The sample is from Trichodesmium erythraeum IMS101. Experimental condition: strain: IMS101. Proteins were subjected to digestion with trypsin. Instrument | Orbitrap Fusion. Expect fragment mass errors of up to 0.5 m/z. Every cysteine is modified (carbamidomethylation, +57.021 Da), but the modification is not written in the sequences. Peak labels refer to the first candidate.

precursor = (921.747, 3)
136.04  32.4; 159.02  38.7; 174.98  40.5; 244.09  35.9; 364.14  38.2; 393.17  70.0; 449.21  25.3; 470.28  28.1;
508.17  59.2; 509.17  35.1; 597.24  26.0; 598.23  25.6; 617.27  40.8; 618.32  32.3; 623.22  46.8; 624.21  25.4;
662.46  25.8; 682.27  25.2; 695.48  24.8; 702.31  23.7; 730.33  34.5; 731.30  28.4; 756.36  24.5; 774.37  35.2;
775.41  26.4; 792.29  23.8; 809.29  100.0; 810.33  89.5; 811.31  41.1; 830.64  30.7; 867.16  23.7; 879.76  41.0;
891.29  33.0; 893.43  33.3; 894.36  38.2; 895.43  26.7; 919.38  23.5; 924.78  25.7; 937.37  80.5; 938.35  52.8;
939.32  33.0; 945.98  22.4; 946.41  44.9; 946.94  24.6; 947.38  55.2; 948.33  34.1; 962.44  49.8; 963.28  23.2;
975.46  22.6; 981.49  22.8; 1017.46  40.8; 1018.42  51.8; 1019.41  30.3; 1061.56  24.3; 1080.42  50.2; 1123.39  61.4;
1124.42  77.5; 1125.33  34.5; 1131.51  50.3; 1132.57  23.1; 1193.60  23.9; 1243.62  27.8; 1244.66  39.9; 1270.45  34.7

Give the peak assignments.
imm(Y) at 136.04; imm(W) at 159.02; y1 at 174.98; y3 at 393.17; a4 at 449.21; y4 at 508.17; b11++ at 597.24; y5 at 623.22; y5 isotope at 624.21; a7 at 702.31; b7 at 730.33; y6-NH3 at 792.29; y6 at 809.29; b8 at 893.43; y7-H2O at 919.38; y7 at 937.37; y7 isotope at 938.35; b9-H2O at 962.44; b9-H2O isotope at 963.28; y16++ at 1017.46; b10-H2O at 1061.56; y8 at 1123.39; b11 at 1193.60; y9 at 1270.45

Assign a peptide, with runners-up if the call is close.
IPEHGPVYSVNEGNFWQWDDSMR
Match confidence: 99%
Competing matches: none close

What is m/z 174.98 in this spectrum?
m/z 174.98, ion y1, the last residue (R), charge 1+.